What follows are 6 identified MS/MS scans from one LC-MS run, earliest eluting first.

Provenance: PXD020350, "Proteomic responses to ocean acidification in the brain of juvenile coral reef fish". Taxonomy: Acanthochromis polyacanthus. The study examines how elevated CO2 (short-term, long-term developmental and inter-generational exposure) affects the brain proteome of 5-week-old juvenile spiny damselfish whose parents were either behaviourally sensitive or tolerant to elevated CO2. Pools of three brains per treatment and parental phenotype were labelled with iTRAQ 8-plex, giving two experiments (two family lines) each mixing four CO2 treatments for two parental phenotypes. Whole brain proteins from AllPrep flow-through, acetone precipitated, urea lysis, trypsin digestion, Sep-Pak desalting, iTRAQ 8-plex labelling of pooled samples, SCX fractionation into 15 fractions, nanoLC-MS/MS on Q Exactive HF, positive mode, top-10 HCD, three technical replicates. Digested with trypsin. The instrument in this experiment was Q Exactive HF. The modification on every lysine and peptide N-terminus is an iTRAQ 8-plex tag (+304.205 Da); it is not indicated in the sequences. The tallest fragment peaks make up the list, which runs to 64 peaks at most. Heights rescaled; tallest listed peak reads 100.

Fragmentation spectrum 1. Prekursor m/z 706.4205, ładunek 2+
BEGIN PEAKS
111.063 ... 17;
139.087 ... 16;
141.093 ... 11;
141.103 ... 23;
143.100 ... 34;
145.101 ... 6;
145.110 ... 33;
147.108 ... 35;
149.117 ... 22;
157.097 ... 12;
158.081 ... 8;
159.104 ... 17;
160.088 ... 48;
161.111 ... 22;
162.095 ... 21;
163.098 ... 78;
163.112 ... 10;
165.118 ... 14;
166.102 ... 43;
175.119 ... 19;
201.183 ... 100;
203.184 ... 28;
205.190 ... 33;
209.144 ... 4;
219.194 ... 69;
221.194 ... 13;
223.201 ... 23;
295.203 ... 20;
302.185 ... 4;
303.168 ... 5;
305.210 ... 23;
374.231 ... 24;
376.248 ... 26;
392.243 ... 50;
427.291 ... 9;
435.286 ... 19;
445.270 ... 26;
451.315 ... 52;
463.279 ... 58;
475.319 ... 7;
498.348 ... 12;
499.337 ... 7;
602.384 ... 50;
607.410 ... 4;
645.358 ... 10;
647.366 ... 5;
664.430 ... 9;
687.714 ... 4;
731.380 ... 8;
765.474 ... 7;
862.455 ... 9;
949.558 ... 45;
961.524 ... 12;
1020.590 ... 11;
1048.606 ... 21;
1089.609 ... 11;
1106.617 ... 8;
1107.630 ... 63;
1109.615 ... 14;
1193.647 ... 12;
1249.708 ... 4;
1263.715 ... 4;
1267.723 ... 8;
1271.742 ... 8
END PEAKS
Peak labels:
  305.210 tag ion
  374.231 y5-H2O 2+
  392.243 b1
  435.286 a2
  445.270 b2-H2O
  451.315 y1
  463.279 b2
  607.410 y3
  647.366 b4
  664.430 y4
  765.474 y5
  862.455 b7
  949.558 y7
  961.524 b8
  1020.590 y8
Rank 1: SAPSTGGVK
Assignment confidence: secure
Also possible: none close
Theoretical neutral mass: 1410.8292 Da
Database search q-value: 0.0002
Source protein: Histone H3 (A0A3Q1FNV0)

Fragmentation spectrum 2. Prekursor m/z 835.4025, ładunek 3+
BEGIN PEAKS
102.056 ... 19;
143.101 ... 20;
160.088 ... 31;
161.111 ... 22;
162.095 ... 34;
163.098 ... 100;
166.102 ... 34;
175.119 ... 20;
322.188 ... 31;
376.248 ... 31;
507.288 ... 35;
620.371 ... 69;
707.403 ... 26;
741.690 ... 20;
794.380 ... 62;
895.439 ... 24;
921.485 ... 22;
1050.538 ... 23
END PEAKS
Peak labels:
  102.056 imm E
  175.119 y1
  322.188 y2
  376.248 b1
  507.288 b2
  620.371 b3
  707.403 b4
  794.380 y8
  921.485 b6
  1050.538 b7
Rank 1: AMISVDEQSGDATTGGGATEFR
Assignment confidence: probable
Also possible: none close
Theoretical neutral mass: 2503.1804 Da
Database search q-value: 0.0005
Source protein: Protein Z-dependent protease inhibitor-like (A0A3Q1FTK9)

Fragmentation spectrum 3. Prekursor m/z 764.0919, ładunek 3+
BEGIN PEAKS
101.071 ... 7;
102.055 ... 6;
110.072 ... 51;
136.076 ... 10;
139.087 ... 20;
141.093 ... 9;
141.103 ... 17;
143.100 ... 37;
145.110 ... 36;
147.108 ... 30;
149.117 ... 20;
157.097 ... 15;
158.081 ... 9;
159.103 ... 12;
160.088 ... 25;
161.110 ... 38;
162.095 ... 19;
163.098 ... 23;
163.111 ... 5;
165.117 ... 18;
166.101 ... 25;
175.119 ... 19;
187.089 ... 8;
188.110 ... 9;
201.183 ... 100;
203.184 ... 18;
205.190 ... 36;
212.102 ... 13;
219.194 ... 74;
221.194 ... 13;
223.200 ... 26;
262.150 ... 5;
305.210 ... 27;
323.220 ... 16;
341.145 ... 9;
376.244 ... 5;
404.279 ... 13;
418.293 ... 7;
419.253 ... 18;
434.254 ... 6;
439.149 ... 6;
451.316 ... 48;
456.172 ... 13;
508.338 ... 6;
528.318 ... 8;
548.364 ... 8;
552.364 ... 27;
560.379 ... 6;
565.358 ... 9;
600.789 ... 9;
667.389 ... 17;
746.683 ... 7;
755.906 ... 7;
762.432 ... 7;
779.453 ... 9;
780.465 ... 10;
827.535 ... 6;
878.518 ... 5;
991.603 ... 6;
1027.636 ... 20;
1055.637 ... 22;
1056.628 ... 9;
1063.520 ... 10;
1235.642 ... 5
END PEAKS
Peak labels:
  102.055 imm E
  305.210 tag ion
  404.279 b1
  451.316 y1
  528.318 b7 2+
  552.364 y2
  560.379 b2
  667.389 y3
  755.906 b11 2+
  827.535 b5
  1027.636 a7
  1055.637 b7
  1235.642 y8
Rank 1: VRPLGPMPNEDIDTK
Assignment confidence: probable
Also possible: none close
Theoretical neutral mass: 2289.2612 Da
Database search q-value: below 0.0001
Source protein: Large ribosomal subunit protein mL38 (A0A3Q1FZR7)

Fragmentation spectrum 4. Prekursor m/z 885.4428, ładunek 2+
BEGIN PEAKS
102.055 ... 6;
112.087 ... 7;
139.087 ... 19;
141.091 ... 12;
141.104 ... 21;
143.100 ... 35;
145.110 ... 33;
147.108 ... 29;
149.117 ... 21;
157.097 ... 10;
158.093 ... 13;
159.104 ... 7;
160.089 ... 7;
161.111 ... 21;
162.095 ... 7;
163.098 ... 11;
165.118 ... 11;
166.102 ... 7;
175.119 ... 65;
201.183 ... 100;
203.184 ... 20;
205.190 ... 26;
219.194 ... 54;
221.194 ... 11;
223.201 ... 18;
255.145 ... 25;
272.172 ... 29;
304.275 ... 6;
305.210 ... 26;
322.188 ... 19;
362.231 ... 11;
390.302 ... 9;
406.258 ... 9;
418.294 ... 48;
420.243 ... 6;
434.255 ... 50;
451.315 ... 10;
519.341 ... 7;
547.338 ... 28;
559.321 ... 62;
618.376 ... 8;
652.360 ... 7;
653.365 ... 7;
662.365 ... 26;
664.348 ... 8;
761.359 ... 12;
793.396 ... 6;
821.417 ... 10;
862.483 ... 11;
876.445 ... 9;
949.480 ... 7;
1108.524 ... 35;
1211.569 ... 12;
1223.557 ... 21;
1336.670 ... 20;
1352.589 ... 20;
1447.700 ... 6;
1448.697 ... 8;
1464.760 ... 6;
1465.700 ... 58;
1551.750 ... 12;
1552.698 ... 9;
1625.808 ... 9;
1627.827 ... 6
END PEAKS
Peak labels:
  102.055 imm E
  112.087 imm R-NH3
  158.093 y1-NH3
  175.119 y1
  255.145 y2-NH3
  272.172 y2
  305.210 tag ion
  390.302 a1
  418.294 b1
  519.341 a2
  547.338 b2
  559.321 y5
  662.365 b3
  821.417 y7
  876.445 precursor-H2O 2+
  949.480 b6
  1108.524 y10
  1211.569 b8
  1223.557 y11
  1352.589 y12
Rank 1: LEDGTEFDSSIPR
Assignment confidence: secure
Also possible: none close
Theoretical neutral mass: 1768.8786 Da
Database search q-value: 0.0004
Source protein: peptidylprolyl isomerase (A0A3Q1FBZ1)

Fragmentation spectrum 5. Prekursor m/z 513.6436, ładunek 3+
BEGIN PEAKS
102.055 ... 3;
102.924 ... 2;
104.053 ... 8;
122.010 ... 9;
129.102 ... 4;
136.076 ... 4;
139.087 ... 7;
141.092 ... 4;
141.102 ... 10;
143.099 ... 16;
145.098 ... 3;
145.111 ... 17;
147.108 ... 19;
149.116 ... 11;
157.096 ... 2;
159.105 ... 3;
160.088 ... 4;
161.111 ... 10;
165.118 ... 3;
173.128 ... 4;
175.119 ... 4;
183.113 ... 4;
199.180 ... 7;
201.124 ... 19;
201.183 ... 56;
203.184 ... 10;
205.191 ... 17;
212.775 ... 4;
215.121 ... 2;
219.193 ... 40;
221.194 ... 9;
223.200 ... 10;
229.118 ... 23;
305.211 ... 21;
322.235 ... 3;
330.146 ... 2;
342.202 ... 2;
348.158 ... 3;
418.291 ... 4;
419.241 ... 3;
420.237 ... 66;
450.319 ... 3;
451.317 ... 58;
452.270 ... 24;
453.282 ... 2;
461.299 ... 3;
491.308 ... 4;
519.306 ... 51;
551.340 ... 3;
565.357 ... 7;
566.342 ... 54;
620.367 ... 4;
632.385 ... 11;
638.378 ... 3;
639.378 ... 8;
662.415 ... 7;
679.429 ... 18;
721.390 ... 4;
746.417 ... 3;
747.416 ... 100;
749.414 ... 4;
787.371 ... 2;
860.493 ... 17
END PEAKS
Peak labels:
  201.124 internal LD-CO
  229.118 internal LD
  305.211 tag ion
  342.202 internal LDL
  420.237 b1
  451.317 y1
  491.308 a2
  519.306 b2
  551.340 y7-H2O 2+
  566.342 y2
  632.385 b3
  679.429 y3
  747.416 b4
  860.493 b5
Rank 1: DVLDLLDK
Assignment confidence: secure
Also possible: none close
Theoretical neutral mass: 1537.9177 Da
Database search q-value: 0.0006
Source protein: Tyrosine 3-monooxygenase/tryptophan 5-monooxygenase activation protein beta (A0A3Q1EX48)

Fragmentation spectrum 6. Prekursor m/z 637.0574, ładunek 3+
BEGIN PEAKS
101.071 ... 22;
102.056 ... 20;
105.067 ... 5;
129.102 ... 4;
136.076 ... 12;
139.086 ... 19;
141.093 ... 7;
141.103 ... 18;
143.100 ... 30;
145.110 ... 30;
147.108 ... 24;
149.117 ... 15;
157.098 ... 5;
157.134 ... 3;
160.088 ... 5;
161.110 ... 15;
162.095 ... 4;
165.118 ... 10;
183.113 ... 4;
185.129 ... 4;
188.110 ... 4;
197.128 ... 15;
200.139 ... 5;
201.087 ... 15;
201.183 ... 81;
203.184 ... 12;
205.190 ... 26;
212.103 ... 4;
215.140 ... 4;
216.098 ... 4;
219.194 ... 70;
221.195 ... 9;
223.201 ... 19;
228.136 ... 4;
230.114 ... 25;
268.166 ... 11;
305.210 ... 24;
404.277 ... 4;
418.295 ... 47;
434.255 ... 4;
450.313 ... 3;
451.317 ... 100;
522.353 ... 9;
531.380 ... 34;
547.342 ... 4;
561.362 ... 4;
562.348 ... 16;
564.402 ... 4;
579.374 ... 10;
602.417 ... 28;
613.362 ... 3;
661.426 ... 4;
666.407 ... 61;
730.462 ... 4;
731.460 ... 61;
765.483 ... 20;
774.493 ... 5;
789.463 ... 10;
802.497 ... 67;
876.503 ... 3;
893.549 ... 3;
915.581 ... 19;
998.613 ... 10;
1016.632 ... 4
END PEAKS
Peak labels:
  101.071 imm Q
  102.056 imm E
  157.134 internal LA-CO
  185.129 internal LA
  197.128 internal LT-H2O
  200.139 internal QV-CO
  201.087 internal AE
  212.103 internal TQ-H2O
  215.140 internal LT
  216.098 internal SQ
  228.136 internal QV
  230.114 internal TQ
  305.210 tag ion
  418.295 b1
  451.317 y1
  531.380 b2
  561.362 y2-H2O
  562.348 y2-NH3
  579.374 y2
  602.417 b3
  666.407 y3
  731.460 b4
  765.483 y4
  802.497 b5
  876.503 y5-NH3
  915.581 b6
  998.613 b7-H2O
  1016.632 b7
Rank 1: LLAEALTQVSQK
Assignment confidence: secure
Also possible: none close
Theoretical neutral mass: 1908.1505 Da
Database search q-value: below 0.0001
Source protein: Protein kinase C delta type (A0A3Q1GGC3)